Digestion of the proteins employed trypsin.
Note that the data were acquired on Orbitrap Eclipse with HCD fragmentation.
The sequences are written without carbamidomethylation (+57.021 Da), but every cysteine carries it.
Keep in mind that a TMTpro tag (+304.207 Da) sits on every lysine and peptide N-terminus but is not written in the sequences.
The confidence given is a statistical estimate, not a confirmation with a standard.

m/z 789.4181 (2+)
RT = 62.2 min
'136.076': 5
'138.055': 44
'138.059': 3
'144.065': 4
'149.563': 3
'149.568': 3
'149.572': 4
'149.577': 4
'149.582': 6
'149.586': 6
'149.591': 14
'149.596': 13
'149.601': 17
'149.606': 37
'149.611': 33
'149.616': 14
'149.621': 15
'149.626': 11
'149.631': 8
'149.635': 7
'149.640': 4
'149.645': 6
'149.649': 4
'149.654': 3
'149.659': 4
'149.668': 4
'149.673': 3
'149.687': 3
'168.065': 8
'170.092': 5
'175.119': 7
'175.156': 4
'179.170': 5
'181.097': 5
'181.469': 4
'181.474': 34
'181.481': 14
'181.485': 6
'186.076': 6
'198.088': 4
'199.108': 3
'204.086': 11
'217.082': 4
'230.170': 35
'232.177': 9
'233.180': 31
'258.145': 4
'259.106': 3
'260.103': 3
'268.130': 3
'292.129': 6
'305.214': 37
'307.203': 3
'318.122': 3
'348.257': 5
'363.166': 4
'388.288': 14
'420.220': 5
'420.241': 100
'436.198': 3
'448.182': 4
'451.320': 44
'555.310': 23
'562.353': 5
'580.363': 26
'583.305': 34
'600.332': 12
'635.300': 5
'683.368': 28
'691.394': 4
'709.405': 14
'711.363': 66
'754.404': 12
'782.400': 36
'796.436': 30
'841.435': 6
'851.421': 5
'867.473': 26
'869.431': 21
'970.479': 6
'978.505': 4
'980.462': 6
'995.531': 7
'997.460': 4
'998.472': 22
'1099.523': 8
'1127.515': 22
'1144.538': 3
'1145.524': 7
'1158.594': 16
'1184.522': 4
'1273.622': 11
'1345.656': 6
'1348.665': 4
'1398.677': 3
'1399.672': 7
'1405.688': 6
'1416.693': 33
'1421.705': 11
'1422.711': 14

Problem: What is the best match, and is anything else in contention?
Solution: DYQASEEK
Est. probability: 0.99

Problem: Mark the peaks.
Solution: immonium Y (136.076) | internal SE (217.082) | internal YQ (292.129) | cleaved tag (305.214) | internal YQA (363.166) | b1 (420.241) | y1 (451.320) | a2 (555.310) | y2-H2O (562.353) | y2 (580.363) | b2 (583.305) | a3 (683.368) | y3-H2O (691.394) | y3 (709.405) | b3 (711.363) | a4 (754.404) | b4 (782.400) | y4 (796.436) | a5 (841.435) | b5-H2O (851.421) | y5 (867.473) | b5 (869.431) | a6 (970.479) | y6-NH3 (978.505) | b6-H2O (980.462) | y6 (995.531) | b6 (998.472) | a7 (1099.523) | b7 (1127.515) | y7 (1158.594)

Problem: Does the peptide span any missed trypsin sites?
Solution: No, none.

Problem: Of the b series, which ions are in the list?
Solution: b1, b2, b3, b4, b5, b6 and b7.